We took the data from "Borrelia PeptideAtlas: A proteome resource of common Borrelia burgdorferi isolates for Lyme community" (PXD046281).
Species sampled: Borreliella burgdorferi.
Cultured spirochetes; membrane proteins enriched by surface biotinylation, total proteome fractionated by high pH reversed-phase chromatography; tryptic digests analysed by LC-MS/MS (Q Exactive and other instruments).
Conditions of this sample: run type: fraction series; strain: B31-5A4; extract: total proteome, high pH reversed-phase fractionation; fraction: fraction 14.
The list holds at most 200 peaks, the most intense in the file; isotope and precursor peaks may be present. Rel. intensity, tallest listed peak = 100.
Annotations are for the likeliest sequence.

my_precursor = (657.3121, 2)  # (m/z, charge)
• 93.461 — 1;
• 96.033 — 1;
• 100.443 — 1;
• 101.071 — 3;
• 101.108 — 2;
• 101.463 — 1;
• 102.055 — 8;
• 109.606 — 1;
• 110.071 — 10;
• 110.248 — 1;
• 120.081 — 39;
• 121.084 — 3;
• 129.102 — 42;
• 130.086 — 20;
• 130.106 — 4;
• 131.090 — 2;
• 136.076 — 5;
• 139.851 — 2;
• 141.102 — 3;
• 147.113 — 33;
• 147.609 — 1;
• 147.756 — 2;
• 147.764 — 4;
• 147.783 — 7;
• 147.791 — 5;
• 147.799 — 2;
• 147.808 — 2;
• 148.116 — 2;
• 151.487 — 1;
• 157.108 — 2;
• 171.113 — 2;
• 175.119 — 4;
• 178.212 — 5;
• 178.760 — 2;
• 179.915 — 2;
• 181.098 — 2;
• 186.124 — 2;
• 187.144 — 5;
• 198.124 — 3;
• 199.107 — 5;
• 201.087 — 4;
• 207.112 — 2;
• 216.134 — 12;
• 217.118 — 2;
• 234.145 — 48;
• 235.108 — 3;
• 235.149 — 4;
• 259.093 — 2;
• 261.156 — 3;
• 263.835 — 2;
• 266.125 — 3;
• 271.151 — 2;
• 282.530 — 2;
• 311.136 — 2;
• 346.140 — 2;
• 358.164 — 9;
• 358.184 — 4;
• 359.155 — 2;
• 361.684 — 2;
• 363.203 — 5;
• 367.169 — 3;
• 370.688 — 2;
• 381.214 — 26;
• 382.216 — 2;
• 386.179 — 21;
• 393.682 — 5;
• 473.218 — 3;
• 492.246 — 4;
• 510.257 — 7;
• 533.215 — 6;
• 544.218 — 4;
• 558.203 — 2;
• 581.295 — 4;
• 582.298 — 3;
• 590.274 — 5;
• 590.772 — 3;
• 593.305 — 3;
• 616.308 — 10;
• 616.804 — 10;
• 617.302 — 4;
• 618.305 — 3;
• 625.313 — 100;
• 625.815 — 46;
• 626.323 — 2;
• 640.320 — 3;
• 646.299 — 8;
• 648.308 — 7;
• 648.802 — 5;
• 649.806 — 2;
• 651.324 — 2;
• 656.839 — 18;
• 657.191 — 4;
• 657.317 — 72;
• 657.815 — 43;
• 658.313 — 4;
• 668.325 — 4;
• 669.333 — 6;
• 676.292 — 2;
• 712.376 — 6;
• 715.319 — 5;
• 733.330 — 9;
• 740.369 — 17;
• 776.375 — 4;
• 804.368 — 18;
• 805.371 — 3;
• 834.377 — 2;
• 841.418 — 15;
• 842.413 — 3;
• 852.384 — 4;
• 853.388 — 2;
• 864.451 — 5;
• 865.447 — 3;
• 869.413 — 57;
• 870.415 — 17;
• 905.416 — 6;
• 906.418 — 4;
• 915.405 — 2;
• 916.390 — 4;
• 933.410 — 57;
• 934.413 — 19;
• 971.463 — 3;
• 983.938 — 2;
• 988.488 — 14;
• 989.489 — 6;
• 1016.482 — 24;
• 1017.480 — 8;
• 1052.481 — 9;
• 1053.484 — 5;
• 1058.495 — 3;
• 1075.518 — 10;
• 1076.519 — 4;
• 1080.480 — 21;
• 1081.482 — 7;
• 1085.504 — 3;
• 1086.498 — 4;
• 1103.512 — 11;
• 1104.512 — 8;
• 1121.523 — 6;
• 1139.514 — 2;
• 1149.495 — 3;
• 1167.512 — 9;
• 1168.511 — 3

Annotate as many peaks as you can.
147.11 (y1); 234.15 (y2); 381.21 (y3); 510.26 (y4); 581.30 (y5); 668.33 (y6); 271.15 (b2); 386.18 (b3); 533.22 (b4); 646.30 (b5); 733.33 (b6); 367.17 (b6++); 804.37 (b7); 933.41 (b8); 1080.48 (b9); 1167.51 (b10); 129.10 (y1-H2O); 130.09 (y1-NH3); 216.13 (y2-H2O); 217.12 (y2-NH3); 363.20 (y3-H2O); 492.25 (y4-H2O); 864.45 (y8-CH4SO); 1139.51 (y10-H2O); 582.30 (b5-CH4SO); 669.33 (b6-CH4SO); 715.32 (b6-H2O); 358.16 (b6-H2O++); 740.37 (b7-CH4SO); 393.68 (b7-H2O++); 869.41 (b8-CH4SO); 915.41 (b8-H2O); 916.39 (b8-NH3); 1016.48 (b9-CH4SO); 1103.51 (b10-CH4SO); 1149.50 (b10-H2O); 358.18 (a3); 618.31 (a5); 776.38 (a7); 905.42 (a8); 1052.48 (a9); 625.31 (prec-CH4SO++); 648.31 (prec-H2O++); 648.80 (prec-NH3++); 657.32 (prec++); 201.09 (AE internal); 207.11 (FS-CO internal); 235.11 (FS internal); 101.11 (imm K); 102.06 (imm E); 120.08 (imm F); 121.08 (imm F isotope); 130.11 (y1-H2O isotope); 131.09 (y1-NH3 isotope); 235.15 (y2 isotope); 382.22 (y3 isotope); 625.82 (prec-CH4SO++ isotope); 626.32 (prec-CH4SO++ 2nd isotope); 657.82 (prec++ isotope); 658.31 (prec++ 2nd isotope); 805.37 (b7 isotope); 865.45 (y8-CH4SO isotope); 870.42 (b8-CH4SO isotope); 906.42 (a8 isotope); 934.41 (b8 isotope); 1017.48 (b9-CH4SO isotope); 1053.48 (a9 isotope); 1081.48 (b9 isotope); 1104.51 (b10-CH4SO isotope); 1168.51 (b10 isotope)

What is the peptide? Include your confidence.
RNDM[Oxidation]LSAEFSK
Conf.: 0.99

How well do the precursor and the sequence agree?
The theoretical m/z is 657.3114, which gives an error of +1.1 ppm.

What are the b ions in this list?
b2, b3, b4, b5, b6, b7, b8, b9 and b10.

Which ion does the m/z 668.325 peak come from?
m/z 668.325, ion y6, the last 6 residues (SAEFSK), charge 1+.